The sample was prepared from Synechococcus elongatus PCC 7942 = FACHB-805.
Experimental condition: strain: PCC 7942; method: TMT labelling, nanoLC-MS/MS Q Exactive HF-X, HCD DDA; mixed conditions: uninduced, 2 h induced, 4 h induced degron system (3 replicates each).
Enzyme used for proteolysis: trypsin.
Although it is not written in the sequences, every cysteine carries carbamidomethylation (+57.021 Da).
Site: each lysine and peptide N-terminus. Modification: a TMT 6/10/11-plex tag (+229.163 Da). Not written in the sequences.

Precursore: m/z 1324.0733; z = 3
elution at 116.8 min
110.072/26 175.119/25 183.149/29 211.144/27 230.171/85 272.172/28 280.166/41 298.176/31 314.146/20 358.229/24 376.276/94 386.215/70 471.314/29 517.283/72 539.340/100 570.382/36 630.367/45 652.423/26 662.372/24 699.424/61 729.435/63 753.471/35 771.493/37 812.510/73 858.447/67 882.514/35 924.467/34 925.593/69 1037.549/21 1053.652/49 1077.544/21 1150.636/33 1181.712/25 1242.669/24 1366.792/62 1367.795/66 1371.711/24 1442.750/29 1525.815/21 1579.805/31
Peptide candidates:
- QIVELLQQGQPLSIAAIADDLGQSEQIETIYK	0.90
Elemental formula: C171[13C]8H295N41[15N]2O57
Precursor mass error: +6.7 ppm
Share of listed intensity explained: 59%
Bonds covered: 14 of 31
Residues whose order the peaks leave open: G9-Q10, P11-I27
Fragment ions: y1 +K 376.28; y2 +Y 539.34; y3 +I 652.42; y4 +T 753.47; y5 +E 882.51; b1 +Q 358.23; b2 +I 471.31; b3 +V 570.38; b4 +E 699.42; b5 +L 812.51; b6 +L 925.59; b7 +Q 1053.65; b8 +Q 1181.71; b10 +GQ 1366.79; PL-CO internal 183.15; PL internal 211.14; PLS-H2O internal 280.17; PLS internal 298.18; QQG internal 314.15; whole tag 230.17; b10 isotope 1367.80